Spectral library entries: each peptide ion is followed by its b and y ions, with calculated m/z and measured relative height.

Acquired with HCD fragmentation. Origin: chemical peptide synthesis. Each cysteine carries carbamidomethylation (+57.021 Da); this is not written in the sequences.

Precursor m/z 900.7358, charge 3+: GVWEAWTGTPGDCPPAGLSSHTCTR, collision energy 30
x 175.119; RelativeIntensity 12; ion y1
x 276.167; RelativeIntensity 3; ion y2
x 343.176; RelativeIntensity 11; ion b3
x 472.219; RelativeIntensity 20; ion b4
x 537.245; RelativeIntensity 12; ion y4
x 543.256; RelativeIntensity 22; ion b5
x 593.785; RelativeIntensity 11; ion y11²⁺
x 642.312; RelativeIntensity 78; ion y12²⁺
x 674.304; RelativeIntensity 15; ion y5
x 722.327; RelativeIntensity 17; ion y13²⁺
x 729.336; RelativeIntensity 14; ion b6
x 761.336; RelativeIntensity 12; ion y6
x 830.383; RelativeIntensity 5; ion b7
x 848.368; RelativeIntensity 40; ion y7
x 856.878; RelativeIntensity 100; ion y16²⁺
x 907.401; RelativeIntensity 12; ion y17²⁺
x 935.912; RelativeIntensity 11; ion y18²⁺
x 961.452; RelativeIntensity 6; ion y8
x 986.436; RelativeIntensity 11; ion y19²⁺
x 1018.473; RelativeIntensity 28; ion y9
x 1079.476; RelativeIntensity 12; ion y20²⁺
x 1089.511; RelativeIntensity 6; ion y10
x 1186.563; RelativeIntensity 34; ion y11
x 1283.616; RelativeIntensity 55; ion y12
x 1443.647; RelativeIntensity 14; ion y13

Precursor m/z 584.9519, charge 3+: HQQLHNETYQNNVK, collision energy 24
x 322.667; RelativeIntensity 50; ion b5²⁺
x 379.688; RelativeIntensity 75; ion b6²⁺
x 444.210; RelativeIntensity 100; ion b7²⁺
x 494.733; RelativeIntensity 50; ion b8²⁺
x 644.326; RelativeIntensity 25; ion b5
x 697.316; RelativeIntensity 25; ion b11²⁺
x 754.337; RelativeIntensity 50; ion b12²⁺
x 765.389; RelativeIntensity 50; ion y6
x 808.395; RelativeIntensity 50; ion y13²⁺
x 866.437; RelativeIntensity 75; ion y7
x 995.479; RelativeIntensity 25; ion y8
x 1109.522; RelativeIntensity 25; ion y9

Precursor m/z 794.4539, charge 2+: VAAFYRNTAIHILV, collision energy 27
x 481.313; RelativeIntensity 7; ion y4
x 497.759; RelativeIntensity 1; ion b9²⁺
x 554.301; RelativeIntensity 2; ion b10²⁺
x 622.830; RelativeIntensity 100; ion b11²⁺
x 679.372; RelativeIntensity 59; ion b12²⁺
x 735.914; RelativeIntensity 31; ion b13²⁺
x 744.920; RelativeIntensity 3; ion y13²⁺
x 994.510; RelativeIntensity 4; ion b9
x 1107.595; RelativeIntensity 31; ion b10
x 1244.653; RelativeIntensity 4; ion b11

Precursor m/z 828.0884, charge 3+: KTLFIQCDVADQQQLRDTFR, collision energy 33
x 175.119; RelativeIntensity 36; ion y1
x 230.150; RelativeIntensity 11; ion b2
x 322.187; RelativeIntensity 6; ion y2
x 343.234; RelativeIntensity 7; ion b3
x 423.235; RelativeIntensity 45; ion y3
x 490.302; RelativeIntensity 10; ion b4
x 532.286; RelativeIntensity 3; ion y8²⁺
x 538.262; RelativeIntensity 9; ion y4
x 596.315; RelativeIntensity 100; ion y9²⁺
x 603.386; RelativeIntensity 9; ion b5
x 653.829; RelativeIntensity 10; ion y10²⁺
x 689.347; RelativeIntensity 13; ion y11²⁺
x 731.445; RelativeIntensity 2; ion b6
x 738.881; RelativeIntensity 55; ion y12²⁺
x 796.395; RelativeIntensity 18; ion y13²⁺
x 807.447; RelativeIntensity 2; ion y6
x 876.410; RelativeIntensity 42; ion y14²⁺
x 940.439; RelativeIntensity 55; ion y15²⁺
x 996.981; RelativeIntensity 57; ion y16²⁺
x 1006.503; RelativeIntensity 4; ion b8
x 1030.515; RelativeIntensity 2; ion b17²⁺
x 1070.516; RelativeIntensity 46; ion y17²⁺
x 1127.058; RelativeIntensity 31; ion y18²⁺
x 1177.582; RelativeIntensity 31; ion y19²⁺
x 1191.623; RelativeIntensity 8; ion y9

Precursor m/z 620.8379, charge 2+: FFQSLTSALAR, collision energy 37
x 175.119; RelativeIntensity 26; ion y1
x 246.156; RelativeIntensity 8; ion y2
x 295.144; RelativeIntensity 17; ion b2
x 359.240; RelativeIntensity 8; ion y3
x 423.203; RelativeIntensity 7; ion b3
x 430.277; RelativeIntensity 12; ion y4
x 510.235; RelativeIntensity 2; ion b4
x 517.309; RelativeIntensity 34; ion y5
x 618.357; RelativeIntensity 89; ion y6
x 731.441; RelativeIntensity 44; ion y7
x 818.473; RelativeIntensity 100; ion y8
x 946.532; RelativeIntensity 55; ion y9
x 1093.600; RelativeIntensity 6; ion y10

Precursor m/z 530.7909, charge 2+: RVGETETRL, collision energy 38
x 132.102; RelativeIntensity 12; ion y1
x 256.177; RelativeIntensity 4; ion b2
x 288.203; RelativeIntensity 4; ion y2
x 313.198; RelativeIntensity 4; ion b3
x 387.193; RelativeIntensity 2; ion b7²⁺
x 389.251; RelativeIntensity 70; ion y3
x 442.241; RelativeIntensity 26; ion b4
x 452.740; RelativeIntensity 6; ion y8²⁺
x 465.244; RelativeIntensity 24; ion b8²⁺
x 518.293; RelativeIntensity 4; ion y4
x 543.289; RelativeIntensity 20; ion b5
x 619.341; RelativeIntensity 18; ion y5
x 672.331; RelativeIntensity 100; ion b6
x 748.384; RelativeIntensity 4; ion y6
x 773.379; RelativeIntensity 22; ion b7
x 805.405; RelativeIntensity 36; ion y7
x 904.473; RelativeIntensity 30; ion y8

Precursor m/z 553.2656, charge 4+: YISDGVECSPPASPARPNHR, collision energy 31
x 175.119; RelativeIntensity 8; ion y1
x 277.155; RelativeIntensity 7; ion b2
x 368.200; RelativeIntensity 6; ion y10³⁺
x 400.551; RelativeIntensity 36; ion y11³⁺
x 424.236; RelativeIntensity 3; ion y7²⁺
x 467.752; RelativeIntensity 4; ion y8²⁺
x 479.214; RelativeIntensity 1; ion b4
x 503.270; RelativeIntensity 7; ion y9²⁺
x 523.274; RelativeIntensity 1; ion y4
x 536.235; RelativeIntensity 5; ion b5
x 551.797; RelativeIntensity 80; ion y10²⁺
x 600.323; RelativeIntensity 100; ion y11²⁺
x 635.304; RelativeIntensity 9; ion b6
x 643.839; RelativeIntensity 33; ion y12²⁺
x 723.855; RelativeIntensity 19; ion y13²⁺
x 764.346; RelativeIntensity 3; ion b7
x 788.376; RelativeIntensity 13; ion y14²⁺
x 866.421; RelativeIntensity 1; ion y16²⁺

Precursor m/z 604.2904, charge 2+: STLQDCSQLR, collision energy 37
x 175.119; RelativeIntensity 26; ion y1
x 189.087; RelativeIntensity 24; ion b2
x 288.203; RelativeIntensity 13; ion y2
x 302.171; RelativeIntensity 2; ion b3
x 332.166; RelativeIntensity 1; ion y5²⁺
x 416.262; RelativeIntensity 9; ion y3
x 453.709; RelativeIntensity 1; ion y7²⁺
x 503.294; RelativeIntensity 23; ion y4
x 663.324; RelativeIntensity 66; ion y5
x 778.351; RelativeIntensity 100; ion y6
x 906.410; RelativeIntensity 76; ion y7
x 1019.494; RelativeIntensity 29; ion y8

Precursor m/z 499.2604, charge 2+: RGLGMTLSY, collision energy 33
x 182.081; RelativeIntensity 100; ion y1
x 269.113; RelativeIntensity 79; ion y2
x 308.665; RelativeIntensity 3; ion b6²⁺
x 327.214; RelativeIntensity 2; ion b3
x 382.197; RelativeIntensity 2; ion y3
x 384.235; RelativeIntensity 7; ion b4
x 408.723; RelativeIntensity 6; ion b8²⁺
x 515.276; RelativeIntensity 24; ion b5
x 616.324; RelativeIntensity 82; ion b6
x 729.408; RelativeIntensity 77; ion b7
x 816.440; RelativeIntensity 55; ion b8